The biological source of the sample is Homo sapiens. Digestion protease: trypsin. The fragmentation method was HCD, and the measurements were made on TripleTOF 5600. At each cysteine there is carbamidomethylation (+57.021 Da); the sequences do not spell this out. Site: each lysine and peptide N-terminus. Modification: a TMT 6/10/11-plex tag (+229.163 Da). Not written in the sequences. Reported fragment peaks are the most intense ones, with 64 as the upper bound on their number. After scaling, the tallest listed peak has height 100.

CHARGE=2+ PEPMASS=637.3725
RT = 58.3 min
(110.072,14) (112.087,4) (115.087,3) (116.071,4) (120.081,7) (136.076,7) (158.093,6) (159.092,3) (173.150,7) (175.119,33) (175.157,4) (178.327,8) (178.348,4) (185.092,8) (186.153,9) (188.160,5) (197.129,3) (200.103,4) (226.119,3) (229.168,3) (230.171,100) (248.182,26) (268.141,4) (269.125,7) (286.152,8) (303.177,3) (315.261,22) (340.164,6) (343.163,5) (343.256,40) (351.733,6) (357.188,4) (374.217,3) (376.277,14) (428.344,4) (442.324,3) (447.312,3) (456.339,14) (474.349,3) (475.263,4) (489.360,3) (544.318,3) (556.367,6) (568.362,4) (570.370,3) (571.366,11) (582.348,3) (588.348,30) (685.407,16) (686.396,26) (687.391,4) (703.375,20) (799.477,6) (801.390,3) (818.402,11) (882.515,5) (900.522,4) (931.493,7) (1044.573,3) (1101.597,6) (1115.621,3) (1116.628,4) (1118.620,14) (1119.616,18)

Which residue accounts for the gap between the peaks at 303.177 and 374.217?
Gap 71.040: alanine (A), residue mass 71.037.

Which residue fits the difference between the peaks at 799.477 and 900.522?
Difference 101.045, in line with threonine (T) (residue mass 101.048).

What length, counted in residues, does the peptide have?
Residues: 9.

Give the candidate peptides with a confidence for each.
LIN(deam)DLTAQR
Conf.: firm, 99%

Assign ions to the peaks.
- 112.087: imm. R-NH3
- 158.093: y1-NH3
- 175.119: y1
- 200.103: int. AQ
- 230.171: intact tag
- 286.152: y2-NH3
- 303.177: y2
- 315.261: a1
- 343.256: b1
- 357.188: y3-NH3
- 374.217: y3
- 428.344: a2
- 456.339: b2
- 475.263: y4
- 571.366: b3
- 588.348: y5
- 686.396: b4
- 703.375: y6
- 799.477: b5
- 818.402: y7
- 882.515: b6-H2O
- 900.522: b6
- 931.493: y8

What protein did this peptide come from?
Myosin-2 (MYH2, Q9UKX2), residues 1275 to 1283; number of other genes with the same peptide: 2.

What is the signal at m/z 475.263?
m/z 475.263 = y4; the last 4 residues (TAQR), charge 1+.

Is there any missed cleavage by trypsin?
The peptide contains none.

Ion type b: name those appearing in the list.
b1, b2, b3, b4, b5 and b6.